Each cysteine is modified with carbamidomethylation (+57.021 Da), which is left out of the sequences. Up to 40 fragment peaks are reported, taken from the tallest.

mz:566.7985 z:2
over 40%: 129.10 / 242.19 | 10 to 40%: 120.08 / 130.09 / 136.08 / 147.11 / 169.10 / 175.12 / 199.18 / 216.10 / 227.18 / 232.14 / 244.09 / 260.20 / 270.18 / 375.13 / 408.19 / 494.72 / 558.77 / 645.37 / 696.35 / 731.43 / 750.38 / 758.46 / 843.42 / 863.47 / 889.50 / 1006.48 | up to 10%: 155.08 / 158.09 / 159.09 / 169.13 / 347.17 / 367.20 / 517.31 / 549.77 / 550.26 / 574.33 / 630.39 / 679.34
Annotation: 129.10 = y1-H2O, 130.09 = y1-NH3, 147.11 = y1, 242.19 = y2-H2O, 260.20 = y2, 517.31 = y5, 630.39 = y6, 731.43 = y7
Putative peptide: N(deam)GTQTLAADLK
ID confidence: 85%
Lower-ranked matches: -
Theoretical neutral mass: 1131.5772 Da
Share of listed intensity explained: 32%
Cleavages seen: 5 of 10
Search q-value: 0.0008
Taxon: Bombyx mori
Neutral mass: 1131.582 Da
Stretches of unproven order: N1-Q4, A7-D9
Looks chimeric with: NEMIAAITNR [z=2] - 175.12 = y1, 244.09 = b2, 574.33 = y5, 645.37 = y6, 758.46 = y7, 889.50 = y8

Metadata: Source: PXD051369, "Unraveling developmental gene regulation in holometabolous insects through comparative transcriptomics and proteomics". Sample from Bombyx mori. Conditions of this sample: material: whole animal; time: egg, freshly laid (white); stage: egg. Proteins were proteolysed with trypsin. Which instrument and fragmentation? Orbitrap Exploris 480 and HCD.